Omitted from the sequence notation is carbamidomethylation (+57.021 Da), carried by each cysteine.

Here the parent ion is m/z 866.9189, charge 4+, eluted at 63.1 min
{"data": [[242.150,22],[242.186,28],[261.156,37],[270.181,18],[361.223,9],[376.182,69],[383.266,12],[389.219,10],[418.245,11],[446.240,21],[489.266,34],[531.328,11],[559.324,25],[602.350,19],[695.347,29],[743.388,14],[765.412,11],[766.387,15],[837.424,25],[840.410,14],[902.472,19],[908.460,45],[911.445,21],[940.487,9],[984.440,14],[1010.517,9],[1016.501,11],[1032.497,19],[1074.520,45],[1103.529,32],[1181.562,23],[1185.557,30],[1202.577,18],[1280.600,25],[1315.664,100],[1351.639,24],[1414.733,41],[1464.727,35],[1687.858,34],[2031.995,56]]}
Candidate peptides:
  IGAFGLTEENAGSDAGGTETTAVLQGDHYILN[+0.9840]GGK, confident, 99%
Chemical formula: C148H230N40O56 | Theoretical neutral mass: 3463.6379 Da | Mass error: +2.5 ppm | Explained intensity: 69% | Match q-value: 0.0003 | From protein: Cyclohex-1-ene-1-carbonyl-CoA dehydrogenase (FUT82_13575, A0A0B7GZ80) | Protein positions: 120-154 | Observed mass: 3463.646 Da
Matched peaks: b3 = 242.150, y3 = 261.156, a4 = 361.223, y4 = 376.182, b4 = 389.219, a5 = 418.245, b5 = 446.240, y5 = 489.266, a6 = 531.328, b6 = 559.324, y6 = 602.350, y14(2+) = 743.388, y7 = 765.412, y8 = 902.472, y20(2+) = 1016.501, b10 = 1032.497, y10 = 1074.520, b11 = 1103.529, y24(2+) = 1181.562, y11-NH3 = 1185.557, y11 = 1202.577, y12 = 1315.664, y13 = 1414.733, y16 = 1687.858, y20 = 2031.995

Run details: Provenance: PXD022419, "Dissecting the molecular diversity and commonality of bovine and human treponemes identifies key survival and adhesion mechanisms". Recorded for this sample: organism: Treponema phagedenis; material: cell pellet. Digestion was done with trypsin. What were the spectra measured on? Q Exactive.